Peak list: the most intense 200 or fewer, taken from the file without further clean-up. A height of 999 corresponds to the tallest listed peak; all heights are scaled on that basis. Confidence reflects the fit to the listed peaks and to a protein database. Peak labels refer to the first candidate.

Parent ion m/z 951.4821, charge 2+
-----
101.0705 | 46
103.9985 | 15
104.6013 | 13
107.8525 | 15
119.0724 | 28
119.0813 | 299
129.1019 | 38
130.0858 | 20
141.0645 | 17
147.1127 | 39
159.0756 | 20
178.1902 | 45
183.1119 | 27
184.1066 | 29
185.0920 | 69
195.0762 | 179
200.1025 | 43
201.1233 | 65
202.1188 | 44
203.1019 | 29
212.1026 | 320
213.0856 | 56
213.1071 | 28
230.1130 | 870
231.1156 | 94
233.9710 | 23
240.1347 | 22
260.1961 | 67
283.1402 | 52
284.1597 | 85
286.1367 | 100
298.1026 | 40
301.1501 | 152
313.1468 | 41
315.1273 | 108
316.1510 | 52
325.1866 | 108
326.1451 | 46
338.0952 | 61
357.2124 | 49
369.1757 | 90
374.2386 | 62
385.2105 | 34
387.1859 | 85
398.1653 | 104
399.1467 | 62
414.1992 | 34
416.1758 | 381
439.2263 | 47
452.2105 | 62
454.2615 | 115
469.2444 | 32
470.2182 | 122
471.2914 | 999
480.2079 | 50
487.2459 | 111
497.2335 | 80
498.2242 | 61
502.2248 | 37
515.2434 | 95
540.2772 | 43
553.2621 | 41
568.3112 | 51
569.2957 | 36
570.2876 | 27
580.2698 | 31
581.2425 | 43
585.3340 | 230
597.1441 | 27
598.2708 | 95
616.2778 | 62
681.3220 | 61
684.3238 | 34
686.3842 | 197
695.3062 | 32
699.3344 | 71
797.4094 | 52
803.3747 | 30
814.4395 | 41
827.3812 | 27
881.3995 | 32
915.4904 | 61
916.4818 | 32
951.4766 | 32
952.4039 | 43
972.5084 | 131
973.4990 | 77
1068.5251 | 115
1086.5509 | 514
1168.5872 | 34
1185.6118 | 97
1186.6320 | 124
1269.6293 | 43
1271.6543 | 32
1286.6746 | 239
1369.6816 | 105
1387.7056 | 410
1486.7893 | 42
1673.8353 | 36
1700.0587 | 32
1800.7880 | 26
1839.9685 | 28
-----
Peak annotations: 471.2914 (y4); 230.1130 (b2); 1086.5509 (y10); 1387.7056 (y13); 416.1758 (b4); 212.1026 (b2-H2O); 1286.6746 (y12); 585.3340 (y5); 686.3842 (y6); 301.1501 (b3); 972.5084 (y9); 454.2615 (y4-NH3); 315.1273 (int(QAD)); 325.1866 (int(PNI)); 398.1653 (b4-H2O); 286.1367 (int(ADV)); 1185.6118 (y11); 515.2434 (b5); 231.1156 (b2 13C); 387.1859 (int(ADVT)); 497.2335 (b5-H2O); 699.3344 (b7-H2O); 185.0920 (int(TT-H2O)); 260.1961 (y2); 201.1233 (int(VT)); 399.1467 (b4-NH3); 374.2386 (y3); 915.4904 (y8); 213.0856 (b2-NH3); 797.4094 (y7-NH3); 283.1402 (b3-H2O); 316.1510 (int(DVT)); 568.3112 (y5-NH3); 357.2124 (y3-NH3); 439.2263 (int(NPNI)); 101.0705 (immonium Q); 326.1451 (int(NPN)); 202.1188 (a2); 200.1025 (int(QA)); 1269.6293 (y12-NH3); 1486.7893 (y14); 814.4395 (y7); 147.1127 (y1); 129.1019 (y1-H2O); 414.1992 (int(QADV)); 1168.5872 (y11-NH3); 951.4766 (p++); 203.1019 (int(TT)); 213.1071 (b2-H2O 13C); 183.1119 (int(VT-H2O)); 130.0858 (y1-NH3); 159.0756 (int(GT)); 141.0645 (int(GT-H2O))
Putative peptide: TQADVTTVNGTQTNPNIK
Conf.: near certain
PTMs: none; Formula: C78H132N24O31; Matched intensity: 71%; Cleavages seen: 16 of 17; Neutral mass: 1900.950 Da; Order taken from the database: T1-Q2

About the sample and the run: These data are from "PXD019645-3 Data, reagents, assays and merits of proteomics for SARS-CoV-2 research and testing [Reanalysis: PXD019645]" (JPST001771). Digested with trypsin. MS/MS acquired on Orbitrap Fusion Lumos.